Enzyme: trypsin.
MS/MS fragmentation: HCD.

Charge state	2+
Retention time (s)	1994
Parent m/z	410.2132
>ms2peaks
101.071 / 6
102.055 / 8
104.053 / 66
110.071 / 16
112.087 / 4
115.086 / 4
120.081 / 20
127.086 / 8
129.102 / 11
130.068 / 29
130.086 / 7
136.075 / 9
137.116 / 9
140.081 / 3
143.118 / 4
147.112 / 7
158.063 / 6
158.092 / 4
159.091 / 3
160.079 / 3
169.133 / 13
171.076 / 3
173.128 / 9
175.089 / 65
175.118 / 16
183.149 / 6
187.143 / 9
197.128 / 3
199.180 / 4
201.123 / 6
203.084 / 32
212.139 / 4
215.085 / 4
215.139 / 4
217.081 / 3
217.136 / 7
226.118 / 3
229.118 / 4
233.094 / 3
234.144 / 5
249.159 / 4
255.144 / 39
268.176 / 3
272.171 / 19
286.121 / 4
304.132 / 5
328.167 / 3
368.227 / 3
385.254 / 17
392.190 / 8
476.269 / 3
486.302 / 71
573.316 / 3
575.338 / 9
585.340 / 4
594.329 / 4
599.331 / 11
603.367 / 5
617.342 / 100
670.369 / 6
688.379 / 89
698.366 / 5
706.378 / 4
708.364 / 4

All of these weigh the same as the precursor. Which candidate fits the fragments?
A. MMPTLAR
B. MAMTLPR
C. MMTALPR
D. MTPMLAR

Choice B (MAMTLPR). Matched b and y ions stand at 2 for A, 7 for B, 4 for C and 3 for D.

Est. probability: 99%
Annotated peaks:
ion	m/z
immonium M	104.05
immonium R-NH3	112.09
y1-NH3	158.09
a2	175.09
y1	175.12
internal-TL-CO	187.14
internal-TL-H2O	197.13
b2	203.08
internal-MT-H2O	215.09
internal-TL	215.14
internal-MT	233.09
y2-NH3	255.14
y2	272.17
internal-AMT-H2O	286.12
internal-AMT	304.13
y3-NH3	368.23
y3	385.25
y4	486.30
y5-H2O	599.33
y5	617.34
y6-H2O	670.37
y6	688.38